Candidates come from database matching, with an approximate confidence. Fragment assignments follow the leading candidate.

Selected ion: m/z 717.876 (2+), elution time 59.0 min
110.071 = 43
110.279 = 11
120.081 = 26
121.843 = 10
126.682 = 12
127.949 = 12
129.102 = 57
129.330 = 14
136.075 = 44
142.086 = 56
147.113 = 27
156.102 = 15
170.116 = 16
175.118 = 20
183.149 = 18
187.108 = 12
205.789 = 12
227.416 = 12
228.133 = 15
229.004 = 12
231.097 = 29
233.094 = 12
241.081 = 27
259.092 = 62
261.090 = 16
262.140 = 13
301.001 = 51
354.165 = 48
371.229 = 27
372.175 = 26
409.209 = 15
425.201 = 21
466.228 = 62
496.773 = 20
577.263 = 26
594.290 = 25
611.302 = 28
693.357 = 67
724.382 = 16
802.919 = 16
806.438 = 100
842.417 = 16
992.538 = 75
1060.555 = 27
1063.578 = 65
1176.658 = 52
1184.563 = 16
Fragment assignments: 147.113 is y1 +K, 262.140 is y2 +D, 409.209 is y3 +F, 466.228 is y4 +G, 594.290 is y5 +Q, 693.357 is y6 +V, 806.438 is y7 +L, 992.538 is y8 +K[Carboxymethyl], 496.773 is y8^2, 1063.578 is y9 +A, 1176.658 is y10 +L, 259.092 is b2 +EE, 372.175 is b3 +L, 129.102 is y1-H2O, 577.263 is y5-NH3, 241.081 is b2-H2O, 354.165 is b3-H2O, 425.201 is b4-H2O, 611.302 is b5-H2O, 724.382 is b6-H2O, 231.097 is a2, 228.133 is int(VQ), 371.229 is int(LAK[Carboxymethyl]), 120.081 is F immonium
Sequences that fit:
- EELAK[Carboxymethyl]LVQGFDK, 0.75
Neutral mass: 1433.737 Da

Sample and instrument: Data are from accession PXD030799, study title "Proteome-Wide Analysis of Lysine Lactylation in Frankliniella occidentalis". The sample under study is from Frankliniella sp. BIOUG14947-G11. The sample: material: whole insect; extract: anti-lactyllysine immunoaffinity enrichment. Proteolysis: trypsin. The mass spectrometer used was Q Exactive HF, with HCD as the fragmentation method.